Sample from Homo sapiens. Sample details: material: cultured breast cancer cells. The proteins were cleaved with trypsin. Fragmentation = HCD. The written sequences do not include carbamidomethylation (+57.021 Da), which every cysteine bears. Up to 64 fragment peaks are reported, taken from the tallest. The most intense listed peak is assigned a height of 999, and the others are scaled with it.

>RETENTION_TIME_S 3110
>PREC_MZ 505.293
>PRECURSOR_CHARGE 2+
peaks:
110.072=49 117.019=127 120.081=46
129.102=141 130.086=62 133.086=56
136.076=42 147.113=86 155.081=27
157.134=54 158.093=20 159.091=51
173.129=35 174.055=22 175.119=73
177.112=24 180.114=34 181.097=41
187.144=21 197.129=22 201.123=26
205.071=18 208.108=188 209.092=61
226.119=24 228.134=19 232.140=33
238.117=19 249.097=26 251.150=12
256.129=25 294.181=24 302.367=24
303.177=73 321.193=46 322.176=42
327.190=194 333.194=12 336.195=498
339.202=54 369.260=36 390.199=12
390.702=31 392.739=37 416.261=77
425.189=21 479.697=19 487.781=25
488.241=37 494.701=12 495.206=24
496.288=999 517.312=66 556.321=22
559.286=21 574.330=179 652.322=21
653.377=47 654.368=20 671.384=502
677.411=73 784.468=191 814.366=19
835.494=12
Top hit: QPLPGTLAGR
Probability correct: 0.99
PTMs: none | Chemical formula: C44H76N14O13 | Calculated monoisotopic mass: 1008.5716 Da | Share of listed intensity explained: 71% | Bonds covered: 8 of 9 | From protein: Serine/threonine-protein kinase TAO2 (TAOK2, Q9UL54) | Protein positions: 1212-1221 | Residues whose order the peaks leave open: Q1-P2
Peak identities: 496.288 = p-H2O++ | 671.384 = y7 | 336.195 = y7++ | 327.190 = y7-H2O++ | 784.468 = y8 | 208.108 = b2-H2O | 574.330 = y6 | 416.261 = y4 | 175.119 = y1 | 303.177 = y3 | 517.312 = y5 | 209.092 = b2-NH3 | 339.202 = b3 | 653.377 = y7-H2O | 321.193 = b3-H2O | 322.176 = b3-NH3 | 392.739 = y8++ | 232.140 = y2 | 155.081 = int PG | 256.129 = int PGT | 226.119 = b2 | 556.321 = y6-H2O | 158.093 = y1-NH3 | 238.117 = int PGT-H2O